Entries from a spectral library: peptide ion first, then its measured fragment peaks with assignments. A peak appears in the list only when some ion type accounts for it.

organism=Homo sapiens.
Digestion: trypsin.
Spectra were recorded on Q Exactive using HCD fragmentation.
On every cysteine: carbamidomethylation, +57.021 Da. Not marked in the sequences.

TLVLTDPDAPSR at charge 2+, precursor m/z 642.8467
175.12 | 0.09 y1
185.16 | 0.19 int LV-CO
187.14 | 0.97 a2
213.16 | 0.15 int LV
215.14 | 1.00 b2
314.21 | 0.29 b3
342.18 | 0.08 y3-NH3
359.20 | 0.09 y3
430.24 | 0.58 y4
757.34 | 0.14 y7
858.39 | 0.33 y8
971.48 | 0.32 y9
1070.55 | 0.20 y10
How sure: 99%